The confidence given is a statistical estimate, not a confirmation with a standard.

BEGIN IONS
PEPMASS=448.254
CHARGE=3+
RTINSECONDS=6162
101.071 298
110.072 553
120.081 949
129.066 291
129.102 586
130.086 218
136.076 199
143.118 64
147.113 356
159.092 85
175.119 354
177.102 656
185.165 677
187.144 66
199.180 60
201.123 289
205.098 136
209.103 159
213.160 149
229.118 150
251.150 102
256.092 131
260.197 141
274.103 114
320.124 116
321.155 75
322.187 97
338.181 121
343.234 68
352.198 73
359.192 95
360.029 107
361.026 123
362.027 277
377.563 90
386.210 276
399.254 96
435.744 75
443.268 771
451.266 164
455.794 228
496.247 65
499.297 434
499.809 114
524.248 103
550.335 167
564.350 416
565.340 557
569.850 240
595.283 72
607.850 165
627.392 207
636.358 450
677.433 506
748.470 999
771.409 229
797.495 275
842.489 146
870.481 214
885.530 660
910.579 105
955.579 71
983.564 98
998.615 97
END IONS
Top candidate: AGN[Deamidated]TIHAILLYR
Match confidence: 99%
Mods: deamidation on N3
Calculated monoisotopic mass: 1341.7405 Da
Explained intensity: 45%
Protein: Carnitine O-palmitoyltransferase 1, liver isoform (Cpt1a, P97742)
Protein positions: 272-283
Order not shown by the fragments: none
Peak labels: 748.47: y6; 443.27: y7++; 885.53: y7; 110.07: imm H; 677.43: y5; 636.36: y11++; 564.35: y4; 175.12: y1; 101.07: a2; 129.07: b2; 136.08: imm Y; 550.34: y9++; 607.85: y10++; 451.27: y3; 209.10: internal-HA; 256.09: internal-GN[Deamidated]T-H2O; 338.18: y2; 499.81: y8++; 274.10: internal-GN[Deamidated]T; 251.15: internal-IH; 998.62: y8; 322.19: internal-IHA; 321.16: y2-NH3; 352.20: internal-TIH; 595.28: b6

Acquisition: In terms of species, the sample is from Mus musculus. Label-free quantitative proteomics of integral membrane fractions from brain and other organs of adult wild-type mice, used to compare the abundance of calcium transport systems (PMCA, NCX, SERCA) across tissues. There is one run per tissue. Sample conditions: genotype: wild type; material: kidney; extract: integral membrane fraction (carbonate-extracted); time: adult. Enzymatic digestion was performed using trypsin.